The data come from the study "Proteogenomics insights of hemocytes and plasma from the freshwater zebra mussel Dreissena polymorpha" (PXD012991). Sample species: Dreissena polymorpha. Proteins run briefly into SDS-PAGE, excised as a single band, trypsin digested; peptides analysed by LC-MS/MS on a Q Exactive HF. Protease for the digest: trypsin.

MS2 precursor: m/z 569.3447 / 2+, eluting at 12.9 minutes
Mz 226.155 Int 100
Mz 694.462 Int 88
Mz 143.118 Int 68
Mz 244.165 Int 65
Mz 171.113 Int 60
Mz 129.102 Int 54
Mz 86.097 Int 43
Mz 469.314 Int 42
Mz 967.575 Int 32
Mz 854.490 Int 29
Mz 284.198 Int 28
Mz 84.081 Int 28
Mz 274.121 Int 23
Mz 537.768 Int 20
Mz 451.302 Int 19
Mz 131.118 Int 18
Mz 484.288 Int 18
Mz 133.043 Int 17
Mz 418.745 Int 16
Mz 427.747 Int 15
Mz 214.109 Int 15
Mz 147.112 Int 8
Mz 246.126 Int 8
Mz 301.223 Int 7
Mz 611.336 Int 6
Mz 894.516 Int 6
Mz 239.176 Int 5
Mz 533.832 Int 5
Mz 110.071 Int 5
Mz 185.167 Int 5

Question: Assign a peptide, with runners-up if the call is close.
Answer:
1. AVLC[+57.0215]PKPKPK [almost certain, 99%]

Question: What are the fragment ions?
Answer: imm(K-17) 84.081; imm(L/I) 86.097; y1-18 129.102; imm(C(cam)) 133.043; a2 143.118; y1 147.112; b2 171.113; y2-18 226.155; y2 244.165; internal-LC[+57.0215]-28 246.126; internal-LC[+57.0215] 274.121; b3 284.198; y7^2 427.747; y4-18 451.302; y4 469.314; y8^2 484.288; y9^2 533.832; y6 694.462; y7 854.490; b8 894.516; y8 967.575

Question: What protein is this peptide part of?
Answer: Ras-related C3 botulinum toxin substrate 1 (DPMN_035436, A0A9D4MBW9), residues 175 to 184.

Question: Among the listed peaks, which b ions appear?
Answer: b2, b3 and b8.

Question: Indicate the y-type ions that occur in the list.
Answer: y1, y2, y4, y6, y7, y8 and y9.

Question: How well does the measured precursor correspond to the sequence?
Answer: Calculation gives m/z 569.3443, hence an error of +0.8 ppm.